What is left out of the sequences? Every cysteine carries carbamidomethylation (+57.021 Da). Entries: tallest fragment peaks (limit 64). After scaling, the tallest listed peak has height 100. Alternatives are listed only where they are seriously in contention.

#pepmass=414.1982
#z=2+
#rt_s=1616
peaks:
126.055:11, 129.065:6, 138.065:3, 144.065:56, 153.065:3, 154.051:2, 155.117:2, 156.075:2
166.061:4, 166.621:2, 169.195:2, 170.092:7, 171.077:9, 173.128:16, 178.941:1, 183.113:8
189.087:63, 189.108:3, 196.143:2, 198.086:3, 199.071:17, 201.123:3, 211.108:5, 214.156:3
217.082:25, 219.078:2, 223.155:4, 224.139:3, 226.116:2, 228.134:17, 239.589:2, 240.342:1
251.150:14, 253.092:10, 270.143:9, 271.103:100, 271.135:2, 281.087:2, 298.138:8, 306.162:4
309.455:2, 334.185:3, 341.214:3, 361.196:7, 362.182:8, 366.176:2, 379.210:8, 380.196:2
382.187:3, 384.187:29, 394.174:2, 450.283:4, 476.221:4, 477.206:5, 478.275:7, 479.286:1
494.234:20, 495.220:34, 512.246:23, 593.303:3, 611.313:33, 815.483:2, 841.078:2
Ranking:
1. DTVQIHD (confidence 95%)
Mods: none; Formula: C34H54N10O14; Precursor error: -0.3 ppm; Intensity explained: 70%; Cleavages seen: 4 of 6; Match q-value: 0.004; From protein: Fibrinogen gamma chain (FGG, P02679); Location: 167-173; Species: Homo sapiens; Neutral mass: 826.382 Da; Order taken from the database: D1-T2, H6-D7
Identified fragments:
mz,ion
173.13,internal TV-CO
183.11,internal TV-H2O
189.09,a2
199.07,b2-H2O
201.12,internal TV
217.08,b2
223.16,internal IH-CO
228.13,internal VQ
251.15,internal IH
253.09,y2-H2O
271.10,y2
298.14,b3-H2O
306.16,y5++
366.18,y3-H2O
379.21,internal QIH
384.19,y3
478.28,internal VQIH
494.23,y4-H2O
495.22,y4-NH3
512.25,y4
593.30,y5-H2O
611.31,y5

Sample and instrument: Material from Homo sapiens was analysed. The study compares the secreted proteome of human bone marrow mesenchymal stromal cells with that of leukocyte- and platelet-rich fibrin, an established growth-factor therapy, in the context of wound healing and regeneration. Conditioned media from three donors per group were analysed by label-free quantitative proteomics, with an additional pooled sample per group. Conditions of this sample: material: L-PRF conditioned medium; extract: conditioned medium, 3 kDa ultrafiltration. Protease used: trypsin. Instrument used: LTQ Orbitrap Elite. Fragmentation used: HCD.